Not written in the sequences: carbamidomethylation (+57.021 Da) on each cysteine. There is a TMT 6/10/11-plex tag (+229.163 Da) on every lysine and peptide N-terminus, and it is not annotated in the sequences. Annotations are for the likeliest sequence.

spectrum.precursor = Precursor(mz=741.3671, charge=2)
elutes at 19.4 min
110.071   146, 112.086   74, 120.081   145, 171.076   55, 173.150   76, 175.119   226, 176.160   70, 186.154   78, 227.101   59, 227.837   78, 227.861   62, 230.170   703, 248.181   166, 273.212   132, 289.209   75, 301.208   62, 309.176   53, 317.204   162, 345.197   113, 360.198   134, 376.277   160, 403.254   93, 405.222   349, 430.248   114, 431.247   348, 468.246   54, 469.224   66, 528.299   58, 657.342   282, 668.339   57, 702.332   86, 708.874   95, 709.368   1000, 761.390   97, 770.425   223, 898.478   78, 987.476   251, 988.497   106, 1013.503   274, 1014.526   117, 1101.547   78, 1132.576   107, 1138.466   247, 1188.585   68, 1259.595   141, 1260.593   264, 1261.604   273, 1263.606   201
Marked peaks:
* 175.119 = y1+
* 469.224 = y3+
* 317.204 = b1+
* 431.247 = b2+
* 528.299 = b3+
* 657.342 = b4+
* 770.425 = b5+
* 898.478 = b6+
* 1013.503 = b7+
* 405.222 = y3-CH4SO+
* 761.390 = y6-CH4SO+
* 289.209 = a1+
* 403.254 = a2+
* 709.368 = parent-CH4SO++
* 468.246 = internal PEIQ
* 112.086 = imm. R-NH3
* 120.081 = imm. F
* 230.170 = intact tag
Likeliest peptide: SNPEIQDFM(ox)R
Estimated confidence: near certain
Modifications: oxidation on M9 | Monoisotopic mass: 1480.7183 Da | Error: +0.9 ppm | Explained intensity: 54% | Bond coverage: 8 of 9 | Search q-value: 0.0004

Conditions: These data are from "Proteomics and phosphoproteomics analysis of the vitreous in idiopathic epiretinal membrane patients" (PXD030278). Sampled organism(s): Homo sapiens. The sample: material: vitreous humor. The sample was digested using trypsin. Data were collected with HCD fragmentation on Orbitrap Exploris 480.